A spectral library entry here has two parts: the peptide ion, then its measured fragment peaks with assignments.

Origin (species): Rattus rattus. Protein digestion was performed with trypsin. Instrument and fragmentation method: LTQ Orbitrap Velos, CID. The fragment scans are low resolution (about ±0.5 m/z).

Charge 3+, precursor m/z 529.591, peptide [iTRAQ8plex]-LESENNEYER
467.3 | 999 [y3]; 547.4 | 927 [b2]; 418.4 | 766 [b1]; 560.9 | 711 [b7^2]; 824.5 | 474 [y6]; 596.3 | 470 [y4];
496.5 | 372 [b6^2]; 634.4 | 337 [b3]; 412.9 | 331 [y6^2]; 710.4 | 330 [y5]; 373.4 | 327; 552.2 | 320;
420.4 | 318; 637.4 | 311; 763.5 | 300 [b4]; 304.3 | 236 [y2]; 468.3 | 229 [y3 iso1]; 807.4 | 220 [y6-NH3];
752.4 | 212; 395.4 | 205; 503.5 | 188; 548.4 | 178 [b2 iso1]; 494.5 | 174; 305.3 | 173;
662.5 | 171; 175.2 | 168 [y1]; 825.4 | 161 [y6 iso1]; 711.4 | 153 [y5 iso1]; 616.4 | 145 [b3-H2O]; 451.4 | 141;
597.3 | 133 [y4 iso1]; 487.6 | 132; 419.5 | 127 [b1 iso1]; 642.6 | 118 [b8^2]; 633.6 | 117 [b8-H2O^2]; 477.4 | 107 [y7^2];
355.9 | 107 [y5^2]; 764.5 | 106 [b4 iso1]; 808.5 | 103 [y6-NH3 iso1]; 567.7 | 101; 576.6 | 97; 706.9 | 95 [b9^2];
693.4 | 94; 753.5 | 94; 404.2 | 93; 439.4 | 93 [b5^2]; 578.4 | 91 [y4-H2O]; 638.4 | 89;
877.5 | 89 [b5]; 382.3 | 89; 568.4 | 87; 585.5 | 86 [y9^2]; 698.6 | 85; 562.3 | 83;
501.6 | 82; 552.9 | 79; 430.5 | 79 [b5-H2O^2]; 199.1 | 79; 274.4 | 75 [b2^2]; 780.5 | 75;
719.5 | 73; 559.5 | 72; 543.1 | 71; 469.3 | 70
Chance of being right: 0.99